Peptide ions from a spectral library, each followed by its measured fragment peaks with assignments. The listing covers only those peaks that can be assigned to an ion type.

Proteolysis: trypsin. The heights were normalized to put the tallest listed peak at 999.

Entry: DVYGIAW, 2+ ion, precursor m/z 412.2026
159.0916, 512 [imm(W)]
205.0975, 999 [y1]
215.1028, 389 [b2]
276.1338, 355 [y2]
378.1680, 195 [b3]
407.1954, 82 [a4]
435.1872, 482 [b4]
Confidence: 0.95

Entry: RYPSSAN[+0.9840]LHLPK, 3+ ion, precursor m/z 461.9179
110.0706, 999 [imm(H)]
147.1130, 751 [y1]
247.6587, 157 [y4++]
320.1718, 410 [b2]
486.2444, 244 [b4-H2O]
504.2590, 232 [b4]
573.2776, 362 [b5-H2O]
722.4133, 616 [y6]
777.3502, 540 [b7]
890.4361, 386 [b8]
1027.4993, 254 [b9]
Confidence: 0.99

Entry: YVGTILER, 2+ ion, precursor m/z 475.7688
102.0551, 67 [imm(E)]
136.0755, 929 [imm(Y)]
175.1204, 200 [y1]
235.1443, 511 [a2]
245.1276, 377 [b2-H2O]
263.1364, 110 [b2]
400.2172, 33 [y3-NH3]
417.2475, 45 [y3]
530.3315, 49 [y4]
670.3890, 76 [y6-H2O]
688.3996, 999 [y6]
787.4673, 165 [y7]
Confidence: 0.95